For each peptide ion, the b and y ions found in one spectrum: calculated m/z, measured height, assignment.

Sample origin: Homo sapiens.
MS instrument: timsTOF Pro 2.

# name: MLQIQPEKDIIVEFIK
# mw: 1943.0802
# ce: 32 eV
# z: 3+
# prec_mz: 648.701
260.197 [75] (y_2)
552.837 [78] (y_9^2)
598.821 [53] (b_10^2)
635.376 [53] (y_5)
665.884 [100] (y_11^2)
748.460 [37] (y_6)
786.456 [53] (y_13^2)
842.953 [48] (b_14^2)
850.485 [68] (y_14^2)
907.027 [72] (y_15^2)
976.571 [30] (y_8)
1196.634 [7] (b_10)
1330.762 [42] (y_11)

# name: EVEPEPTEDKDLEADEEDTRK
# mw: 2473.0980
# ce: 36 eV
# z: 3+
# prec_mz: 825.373
358.161 [97] (b_3)
482.223 [23] (y_8^2)
546.744 [76] (y_9^2)
584.256 [62] (b_5)
777.374 [45] (y_6)
791.860 [55] (b_14^2)
892.401 [63] (y_7)
945.932 [100] (y_16^2)
963.438 [70] (y_8)
1058.979 [70] (y_18^2)
1092.480 [36] (y_9)
1123.501 [48] (y_19^2)
1382.632 [28] (b_12)

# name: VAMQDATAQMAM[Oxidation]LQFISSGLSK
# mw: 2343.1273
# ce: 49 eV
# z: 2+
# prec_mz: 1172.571
404.250 [67] (y_4)
430.212 [82] (b_4)
491.282 [34] (y_5)
578.314 [30] (y_6)
691.398 [57] (y_7)
717.324 [52] (b_7)
788.361 [100] (b_8)
838.467 [50] (y_8)
966.525 [54] (y_9)
1047.460 [75] (b_10)
1079.609 [38] (y_10)
1118.497 [23] (b_11)
1226.645 [58] (y_11)
1265.532 [39] (b_12)
1297.682 [23] (y_12)
1378.616 [35] (b_13)
1627.818 [43] (y_15)

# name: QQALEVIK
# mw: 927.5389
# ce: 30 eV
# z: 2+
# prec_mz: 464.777
260.197 [96] (y_2)
441.246 [68] (b_4)
488.308 [83] (y_4)
601.392 [100] (y_5)
672.429 [66] (y_6)

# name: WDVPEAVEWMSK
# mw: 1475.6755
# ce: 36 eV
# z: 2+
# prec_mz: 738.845
302.114 [72] (b_2)
365.185 [54] (y_3)
401.182 [44] (b_3)
498.235 [38] (b_4)
680.307 [33] (y_5)
779.376 [42] (y_6)
797.383 [52] (b_7)
979.455 [5] (y_8)
1076.508 [100] (y_9)
1175.577 [28] (y_10)
1243.545 [27] (b_10)
1290.604 [31] (y_11)

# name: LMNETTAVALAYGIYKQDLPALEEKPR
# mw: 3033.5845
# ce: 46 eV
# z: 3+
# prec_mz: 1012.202
359.175 [29] (b_3)
400.267 [20] (y_3)
470.267 [45] (y_8^2)
488.217 [20] (b_4)
589.265 [42] (b_5)
690.313 [28] (b_6)
761.350 [20] (b_7)
793.930 [34] (y_13^2)
860.418 [25] (b_8)
931.455 [31] (b_9)
934.485 [20] (b_17^2)
939.526 [30] (y_8)
960.515 [21] (y_16^2)
1052.575 [23] (y_18^2)
1052.610 [20] (y_9)
1088.094 [100] (y_19^2)
1137.628 [34] (y_20^2)
1167.637 [16] (y_10)
1173.147 [26] (y_21^2)
1223.671 [23] (y_22^2)
1274.194 [37] (y_23^2)
1295.695 [4] (y_11)
1338.716 [30] (y_24^2)
1395.737 [23] (y_25^2)

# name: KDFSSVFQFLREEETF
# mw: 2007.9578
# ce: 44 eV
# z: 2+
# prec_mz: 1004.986
391.198 [49] (b_3)
478.230 [56] (b_4)
565.262 [89] (b_5)
664.330 [95] (b_6)
811.398 [71] (b_7)
923.447 [87] (y_7)
939.457 [56] (b_8)
1070.515 [54] (y_8)
1086.526 [60] (b_9)
1198.574 [73] (y_9)
1199.609 [100] (b_10)
1345.642 [75] (y_10)
1444.711 [40] (y_11)

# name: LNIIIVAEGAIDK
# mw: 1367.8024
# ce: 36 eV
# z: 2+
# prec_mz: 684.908
341.218 [33] (b_3)
454.302 [73] (b_4)
503.282 [21] (y_5)
567.386 [47] (b_5)
632.325 [34] (y_6)
703.362 [31] (y_7)
802.430 [43] (y_8)
866.535 [23] (b_8)
915.515 [100] (y_9)
994.593 [11] (b_10)
1028.599 [36] (y_10)
1141.683 [14] (y_11)
1255.726 [28] (y_12)

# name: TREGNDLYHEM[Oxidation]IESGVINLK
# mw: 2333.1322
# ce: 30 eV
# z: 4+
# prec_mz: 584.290
374.240 [24] (y_3)
487.324 [44] (y_4)
543.752 [69] (b_9^2)
558.263 [85] (b_5)
586.392 [61] (y_5)
608.273 [68] (b_10^2)
643.414 [37] (y_6)
673.290 [46] (b_6)
681.791 [82] (b_11^2)
730.446 [100] (y_7)
738.333 [77] (b_12^2)
786.374 [48] (b_7)
802.854 [75] (b_13^2)
859.488 [65] (y_8)
1086.496 [41] (b_9)

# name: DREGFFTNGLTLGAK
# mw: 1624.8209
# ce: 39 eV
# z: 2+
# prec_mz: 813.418
275.171 [98] (y_3)
489.303 [100] (y_5)
605.268 [69] (b_5)
752.336 [43] (b_6)
853.384 [88] (b_7)
967.427 [46] (b_8)
1021.568 [67] (y_10)
1238.580 [52] (b_11)
1351.664 [55] (b_12)
1354.700 [8] (y_13)
1408.686 [50] (b_13)
1479.723 [60] (b_14)

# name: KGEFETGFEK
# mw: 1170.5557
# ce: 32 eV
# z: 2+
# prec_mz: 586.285
462.235 [40] (b_4)
581.293 [100] (y_5)
591.277 [78] (b_5)
710.336 [65] (y_6)
749.346 [99] (b_7)
857.404 [29] (y_7)
896.415 [95] (b_8)
986.447 [79] (y_8)
1025.457 [67] (b_9)
1043.468 [65] (y_9)

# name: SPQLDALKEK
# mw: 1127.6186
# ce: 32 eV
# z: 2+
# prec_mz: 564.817
404.250 [65] (y_3)
517.334 [100] (y_4)
588.372 [41] (y_5)
703.398 [37] (y_6)
725.383 [38] (b_7)
816.483 [37] (y_7)
944.541 [22] (y_8)

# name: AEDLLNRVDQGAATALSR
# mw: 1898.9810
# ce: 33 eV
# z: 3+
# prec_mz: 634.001
547.320 [100] (y_5)
606.304 [60] (b_11^2)
618.357 [59] (y_6)
736.402 [15] (y_14^2)
746.416 [30] (y_8)
792.944 [63] (y_15^2)
850.458 [59] (y_16^2)
874.474 [55] (y_9)